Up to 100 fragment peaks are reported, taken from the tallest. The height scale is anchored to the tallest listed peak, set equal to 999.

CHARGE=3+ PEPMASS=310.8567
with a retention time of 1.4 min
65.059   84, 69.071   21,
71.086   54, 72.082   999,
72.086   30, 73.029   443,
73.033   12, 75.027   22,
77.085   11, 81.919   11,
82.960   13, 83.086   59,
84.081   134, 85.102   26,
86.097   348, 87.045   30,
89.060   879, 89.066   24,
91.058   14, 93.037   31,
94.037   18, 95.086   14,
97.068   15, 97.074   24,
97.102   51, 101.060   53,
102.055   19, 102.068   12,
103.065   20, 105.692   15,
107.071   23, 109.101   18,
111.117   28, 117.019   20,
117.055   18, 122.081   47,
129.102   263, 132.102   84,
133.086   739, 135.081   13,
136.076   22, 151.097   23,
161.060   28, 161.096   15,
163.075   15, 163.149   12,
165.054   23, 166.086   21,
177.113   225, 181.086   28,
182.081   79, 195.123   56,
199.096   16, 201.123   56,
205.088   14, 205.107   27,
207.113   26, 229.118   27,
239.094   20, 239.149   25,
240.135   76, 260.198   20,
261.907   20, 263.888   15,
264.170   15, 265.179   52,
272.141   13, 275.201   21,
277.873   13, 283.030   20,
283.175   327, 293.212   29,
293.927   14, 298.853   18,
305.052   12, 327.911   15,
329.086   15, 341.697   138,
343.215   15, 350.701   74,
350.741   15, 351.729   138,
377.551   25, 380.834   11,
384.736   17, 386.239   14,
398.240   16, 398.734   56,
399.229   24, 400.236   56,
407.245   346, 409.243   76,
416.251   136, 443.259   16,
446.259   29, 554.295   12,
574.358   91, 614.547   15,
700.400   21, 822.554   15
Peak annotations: Imm-V = 72.082, Imm-K-NH3 = 84.081, Imm-L/I = 86.097, Imm-E = 102.055, y1 = 132.102, y3(2+) = 195.123, a2 = 201.123, b2 = 229.118, y2 = 260.198, y6-NH3(2+) = 343.215, y6(2+) = 351.729, internal EKK = 386.239, b7(2+) = 400.236, y7-H2O(2+) = 407.245, y7(2+) = 416.251, internal EKKG = 443.259, y4 = 446.259, y5 = 574.358
Sequences that fit: {"VEKKGEKL": "uncertain", "LDKKVQSL": "outside chance", "LDKKEKGI": "outside chance"}
The fragments do not clearly separate these candidates.

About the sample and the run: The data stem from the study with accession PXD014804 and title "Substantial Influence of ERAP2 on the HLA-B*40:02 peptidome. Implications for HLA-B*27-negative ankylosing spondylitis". Organism(s): Homo sapiens. Sample details: strain: HMy2.C1R transfected with HLA-B*40:02; material: B lymphoblastoid cells; extract: HLA class I-bound peptides (W6/32 immunoaffinity, acid elution). The peptides went into the measurement without being digested by a protease. Note that the data were acquired on Q Exactive with HCD fragmentation.